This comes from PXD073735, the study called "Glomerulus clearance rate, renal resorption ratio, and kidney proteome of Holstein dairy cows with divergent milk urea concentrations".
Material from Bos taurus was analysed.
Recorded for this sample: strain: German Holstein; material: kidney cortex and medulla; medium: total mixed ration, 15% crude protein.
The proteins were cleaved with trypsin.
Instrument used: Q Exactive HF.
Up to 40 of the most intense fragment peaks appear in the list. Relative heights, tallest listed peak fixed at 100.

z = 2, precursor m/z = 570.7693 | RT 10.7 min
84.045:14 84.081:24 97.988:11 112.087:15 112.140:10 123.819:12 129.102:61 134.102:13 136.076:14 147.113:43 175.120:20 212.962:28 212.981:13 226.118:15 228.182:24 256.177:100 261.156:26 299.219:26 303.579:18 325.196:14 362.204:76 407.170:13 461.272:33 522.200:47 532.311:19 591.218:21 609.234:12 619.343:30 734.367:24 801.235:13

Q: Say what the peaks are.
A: {"256.177": "b2+", "362.204": "y3+", "129.102": "y1-H2O+", "522.200": "b4+", "147.113": "y1+", "461.272": "y4+", "619.343": "y6+", "261.156": "y2+", "228.182": "a2+", "84.081": "K-NH3 immonium", "734.367": "y7+", "591.218": "b5-H2O+", "532.311": "y5+", "112.087": "R-NH3 immonium", "407.170": "b3+", "609.234": "b5+"}

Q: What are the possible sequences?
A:
* RVC(+47.98)DSAVTNK (90%)

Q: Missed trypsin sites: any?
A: 1 in total, after R1.